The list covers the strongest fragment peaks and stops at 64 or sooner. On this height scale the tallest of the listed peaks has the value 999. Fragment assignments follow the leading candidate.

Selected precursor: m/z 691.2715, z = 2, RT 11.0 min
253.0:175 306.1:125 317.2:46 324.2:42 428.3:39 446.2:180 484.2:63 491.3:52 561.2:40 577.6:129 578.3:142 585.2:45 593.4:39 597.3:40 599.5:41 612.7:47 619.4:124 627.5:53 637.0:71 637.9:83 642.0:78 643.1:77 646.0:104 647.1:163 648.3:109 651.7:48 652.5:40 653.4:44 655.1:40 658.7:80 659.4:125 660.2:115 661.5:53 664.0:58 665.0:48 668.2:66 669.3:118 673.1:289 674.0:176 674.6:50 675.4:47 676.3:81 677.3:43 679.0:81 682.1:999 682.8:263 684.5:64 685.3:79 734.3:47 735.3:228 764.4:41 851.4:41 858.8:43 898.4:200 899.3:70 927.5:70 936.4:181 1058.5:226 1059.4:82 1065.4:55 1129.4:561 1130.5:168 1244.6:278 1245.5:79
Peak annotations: y3 = 317.2, y4 = 446.2, y5 = 561.2, y6 = 648.3, y7 = 735.3, y8 = 898.4, y9 = 1058.5, y10 = 1129.4, y11 = 1244.6, b2 = 253.0, b3 = 324.2, b4 = 484.2, b5 = 647.1, b6 = 734.3, b8 = 936.4, b9 = 1065.4, y4-H2O = 428.3, b3-H2O = 306.1, precursor-H2O++ = 682.1, y8 isotope = 899.3, y9 isotope = 1059.4, y10 isotope = 1130.5, y11 isotope = 1245.5
ID: HDAC[Carbamidomethyl]YSSDEAAR
Estimated probability: 0.90
Precursor mass error: -5.8 ppm
Explained intensity: 56%
Bonds covered: 9 of 11
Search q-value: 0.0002
Peptide ends: one end was not made by the enzyme

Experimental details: Acquisition: CID on Orbitrap Fusion ETD. Fragment m/z values are accurate only to about 0.5. The peptides are synthetic standards.